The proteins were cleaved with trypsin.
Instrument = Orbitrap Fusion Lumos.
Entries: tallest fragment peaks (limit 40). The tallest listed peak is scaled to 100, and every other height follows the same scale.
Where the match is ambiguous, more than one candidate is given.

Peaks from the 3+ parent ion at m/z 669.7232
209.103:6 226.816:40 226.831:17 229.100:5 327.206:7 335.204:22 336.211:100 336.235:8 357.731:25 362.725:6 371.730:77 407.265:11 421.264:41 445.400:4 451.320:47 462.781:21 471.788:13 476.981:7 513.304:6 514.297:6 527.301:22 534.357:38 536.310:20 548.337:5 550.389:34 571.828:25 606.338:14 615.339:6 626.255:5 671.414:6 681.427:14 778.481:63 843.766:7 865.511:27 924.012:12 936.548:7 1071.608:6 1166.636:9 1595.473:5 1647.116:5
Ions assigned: 451.320 is y1 +K(tmtpro); 550.389 is y2 +V; 681.427 is y3 +M; 778.481 is y4 +P; 865.511 is y5 +S; 936.548 is y6 +A; 1166.636 is y8 +TE; 534.357 is b2 +TK(tmtpro); 671.414 is b3 +H; 336.211 is b3^2; 371.730 is b4^2 +A; 421.264 is b5^2 +V; 471.788 is b6^2 +T; 1071.608 is b7 +E; 536.310 is b7^2; 571.828 is b8^2 +A; 615.339 is b9^2 +S; 327.206 is b3-H2O^2; 362.725 is b4-H2O^2; 462.781 is b6-H2O^2; 527.301 is b7-H2O^2; 606.338 is b9-H2O^2; 209.103 is HA internal; 229.100 is PM internal
Shortlist: {"TK(tmtpro)HAVTEASPMVK(tmtpro)": "99%"}
Mods: a TMTpro tag on K2 and a TMTpro tag on K13 | Calculated monoisotopic mass: 2006.1480 Da | Error: -0.1 ppm | Explained intensity: 77% | Cleavages seen: 11 of 12 | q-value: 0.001 | Residues the ladder does not order: T1-K2